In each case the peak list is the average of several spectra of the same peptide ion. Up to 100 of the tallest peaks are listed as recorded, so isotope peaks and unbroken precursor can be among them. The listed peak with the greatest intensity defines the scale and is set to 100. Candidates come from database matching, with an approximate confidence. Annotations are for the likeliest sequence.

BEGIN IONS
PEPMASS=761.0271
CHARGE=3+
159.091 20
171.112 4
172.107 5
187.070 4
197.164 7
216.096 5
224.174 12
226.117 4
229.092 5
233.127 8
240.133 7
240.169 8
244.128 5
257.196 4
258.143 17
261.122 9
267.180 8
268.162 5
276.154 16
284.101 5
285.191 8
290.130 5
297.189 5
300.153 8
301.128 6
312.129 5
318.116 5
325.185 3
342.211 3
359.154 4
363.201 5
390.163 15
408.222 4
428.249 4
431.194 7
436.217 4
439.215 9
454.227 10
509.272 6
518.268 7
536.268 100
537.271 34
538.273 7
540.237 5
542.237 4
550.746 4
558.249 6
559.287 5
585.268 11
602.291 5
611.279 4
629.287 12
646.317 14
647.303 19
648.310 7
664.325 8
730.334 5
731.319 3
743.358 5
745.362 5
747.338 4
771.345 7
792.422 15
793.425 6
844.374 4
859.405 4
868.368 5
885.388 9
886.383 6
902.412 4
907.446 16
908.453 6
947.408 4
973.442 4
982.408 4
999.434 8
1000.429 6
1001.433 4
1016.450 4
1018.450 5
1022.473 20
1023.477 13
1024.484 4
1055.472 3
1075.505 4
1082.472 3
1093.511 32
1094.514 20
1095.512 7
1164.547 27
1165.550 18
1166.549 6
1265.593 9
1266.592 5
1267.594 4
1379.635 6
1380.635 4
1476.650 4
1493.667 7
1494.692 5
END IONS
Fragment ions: 276.15 [y2], 439.22 [y3], 536.27 [y4], 664.33 [y5], 792.42 [y6], 907.45 [y7], 454.23 [y7^2+], 1022.47 [y8], 1093.51 [y9], 1164.55 [y10], 1265.59 [y11], 1379.64 [y12], 1493.67 [y13], 747.34 [y13^2+], 902.41 [b7], 1016.45 [b8], 258.14 [y2-H2O], 646.32 [y5-H2O], 647.30 [y5-NH3], 1075.51 [y9-H2O], 1476.65 [y13-NH3], 585.27 [b5-NH3], 771.35 [b6-NH3], 885.39 [b7-NH3], 999.43 [b8-NH3], 550.75 [b9-NH3^2+], 187.07 [int. GE], 216.10 [int. NT], 226.12 [int. QP], 229.09 [int. NN], 233.13 [int. PY-CO], 244.13 [int. DK], 261.12 [int. PY], 301.13 [int. WN], 359.15 [int. DDK], 390.16 [int. PYE], 159.09 [imm. W], 537.27 [y4 M+1], 538.27 [y4 M+2], 648.31 [y5-NH3 M+1], 793.43 [y6 M+1], 886.38 [b7-NH3 M+1], 908.45 [y7 M+1], 1000.43 [b8-NH3 M+1], 1001.43 [b8-NH3 M+2], 1023.48 [y8 M+1], 1024.48 [y8 M+2], 1094.51 [y9 M+1], 1095.51 [y9 M+2], 1165.55 [y10 M+1], 1166.55 [y10 M+2], 1266.59 [y11 M+1], 1267.59 [y11 M+2], 1380.64 [y12 M+1], 1494.69 [y13 M+1]
Plausible peptides:
1. KRGEMWNNTAADDKQPYEK (0.99)
Chemical formula: C97H149N29O33S
Calculated monoisotopic mass: 2280.0593 Da
Share of listed intensity explained: 72%

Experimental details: Sample from Mus musculus. Fragmentation was done with HCD.